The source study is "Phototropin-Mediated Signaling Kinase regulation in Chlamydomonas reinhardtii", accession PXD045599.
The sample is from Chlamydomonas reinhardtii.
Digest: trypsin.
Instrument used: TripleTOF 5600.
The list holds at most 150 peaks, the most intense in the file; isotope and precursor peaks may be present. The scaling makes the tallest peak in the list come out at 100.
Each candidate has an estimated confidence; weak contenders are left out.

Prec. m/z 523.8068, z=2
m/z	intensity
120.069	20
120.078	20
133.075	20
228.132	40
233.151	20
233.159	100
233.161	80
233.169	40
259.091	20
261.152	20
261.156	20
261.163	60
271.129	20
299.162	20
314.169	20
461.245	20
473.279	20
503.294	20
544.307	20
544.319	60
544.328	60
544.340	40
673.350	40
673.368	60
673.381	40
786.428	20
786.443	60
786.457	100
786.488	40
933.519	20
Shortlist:
1) LFLEALANR 0.99
Chemical formula: C48H79N13O13
Calculated monoisotopic mass: 1045.5920 Da
Intensity explained: 33%
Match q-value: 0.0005
Organism: Chlamydomonas reinhardtii
Neutral mass: 1045.599 Da
Fragment matches: 120.078 Imm-F, 233.161 a2, 261.156 b2, 314.169 int. LEA, 473.279 y4, 503.294 b4, 544.319 y5, 673.368 y6, 786.443 y7, 933.519 y8